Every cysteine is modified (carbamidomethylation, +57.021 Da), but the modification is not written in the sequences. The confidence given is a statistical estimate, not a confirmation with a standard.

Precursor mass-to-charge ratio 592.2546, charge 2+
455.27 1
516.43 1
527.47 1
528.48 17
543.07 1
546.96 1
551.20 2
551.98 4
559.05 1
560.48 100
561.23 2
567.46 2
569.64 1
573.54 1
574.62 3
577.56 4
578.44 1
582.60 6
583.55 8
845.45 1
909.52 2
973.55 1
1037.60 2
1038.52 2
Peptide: (+42.01)-M(+15.99)RGGM(+15.99)GNMQK - possible / (+42.01)-M(+15.99)RGGMGNM(+15.99)QK - unlikely / (+42.01)-MRGGM(+15.99)GNM(+15.99)QK - unlikely
The peaks do not settle the modification site.
Protein match: Nucleoid-associated protein YaaK (yaaK, P24281)
Organism: Bacillus subtilis
Peak labels under the best match: 560.48 y5-NH3 | 583.55 prec-H2O++ | 577.56 y5 | 909.52 b8 | 578.44 y5 iso1

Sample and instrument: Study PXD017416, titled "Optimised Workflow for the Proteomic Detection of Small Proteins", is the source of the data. In terms of species, the sample is from Bacillus subtilis subsp. subtilis str. 168. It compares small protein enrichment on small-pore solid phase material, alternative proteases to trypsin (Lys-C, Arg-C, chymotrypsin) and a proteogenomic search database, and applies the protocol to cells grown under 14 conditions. The sample: strain: 168 trp+; material: cells (intracellular proteins); extract: Lys-C digest; method: LTQ Orbitrap Elite, CID. Digested with trypsin. The technique used to fragment the peptides was CID. Fragments were measured at unit resolution, so match them within 0.5 m/z.